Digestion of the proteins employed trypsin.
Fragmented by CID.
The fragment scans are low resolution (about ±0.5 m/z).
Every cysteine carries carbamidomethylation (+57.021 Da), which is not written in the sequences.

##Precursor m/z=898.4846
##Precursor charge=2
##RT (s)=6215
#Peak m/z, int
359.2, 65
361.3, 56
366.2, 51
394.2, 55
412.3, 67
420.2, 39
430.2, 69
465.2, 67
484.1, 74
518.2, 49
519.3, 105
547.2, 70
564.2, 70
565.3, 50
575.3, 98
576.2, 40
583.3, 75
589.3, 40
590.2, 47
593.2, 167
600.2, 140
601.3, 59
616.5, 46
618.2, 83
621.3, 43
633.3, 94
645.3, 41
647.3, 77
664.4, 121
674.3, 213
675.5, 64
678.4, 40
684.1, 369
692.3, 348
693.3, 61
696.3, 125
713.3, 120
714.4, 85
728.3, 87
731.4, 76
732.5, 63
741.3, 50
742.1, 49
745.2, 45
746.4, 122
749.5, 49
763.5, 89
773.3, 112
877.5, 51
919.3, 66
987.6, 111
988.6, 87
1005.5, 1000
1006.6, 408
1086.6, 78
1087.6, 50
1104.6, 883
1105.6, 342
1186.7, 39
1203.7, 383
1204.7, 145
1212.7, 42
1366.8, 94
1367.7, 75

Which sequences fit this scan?
AGVSDYVVKPFNSATLK
Confidence in the match: firm, 99%

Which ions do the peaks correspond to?
361.3: y3 | 519.3: y5 | 633.3: y6 | 877.5: y8 | 1005.5: y9 | 1104.6: y10 | 1203.7: y11 | 1366.8: y12 | 684.1: y12++ | 430.2: b5 | 593.2: b6 | 692.3: b7 | 987.6: y9-H2O | 1086.6: y10-H2O | 1186.7: y11-NH3 | 412.3: b5-H2O | 575.3: b6-H2O | 674.3: b7-H2O | 773.3: b8-H2O | 664.4: a7 | 675.5: b7-H2O isotope | 693.3: b7 isotope | 1006.6: y9 isotope | 1105.6: y10 isotope | 1204.7: y11 isotope | 1367.7: y12 isotope

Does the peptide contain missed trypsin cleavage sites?
Zero.

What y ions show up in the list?
y3, y5, y6, y8, y9, y10, y11 and y12.